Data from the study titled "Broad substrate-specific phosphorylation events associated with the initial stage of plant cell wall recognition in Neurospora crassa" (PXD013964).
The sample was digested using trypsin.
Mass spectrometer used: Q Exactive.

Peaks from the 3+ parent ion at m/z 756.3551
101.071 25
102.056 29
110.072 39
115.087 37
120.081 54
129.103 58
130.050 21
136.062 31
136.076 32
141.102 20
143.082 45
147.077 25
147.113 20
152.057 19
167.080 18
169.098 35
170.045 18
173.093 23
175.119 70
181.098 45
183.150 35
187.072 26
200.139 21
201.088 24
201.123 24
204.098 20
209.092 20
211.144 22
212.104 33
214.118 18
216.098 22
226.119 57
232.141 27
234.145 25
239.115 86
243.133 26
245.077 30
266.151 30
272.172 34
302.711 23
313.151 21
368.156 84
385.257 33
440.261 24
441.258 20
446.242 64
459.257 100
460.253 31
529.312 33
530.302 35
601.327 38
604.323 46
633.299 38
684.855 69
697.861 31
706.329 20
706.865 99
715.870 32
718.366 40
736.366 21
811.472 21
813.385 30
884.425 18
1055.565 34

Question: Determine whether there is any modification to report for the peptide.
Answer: Yes, it is modified: phosphorylation on T8 and phosphorylation on S13.

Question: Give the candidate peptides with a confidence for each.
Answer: THEPPAPT(ph)PPLAS(ph)PLAAPQSK
Assignment confidence: confident, 99%
Runners-up: -

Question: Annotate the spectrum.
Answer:
147.113 y1
234.145 y2
459.257 y4
530.302 y5
601.327 y6
811.472 y8
239.115 b2
368.156 b3
633.299 b6
129.103 y1-H2O
173.093 y3-NH3²⁺
813.385 b8-H3PO4
266.151 int. PPA
313.151 int. PQS
101.071 imm. Q
102.056 imm. E
110.072 imm. H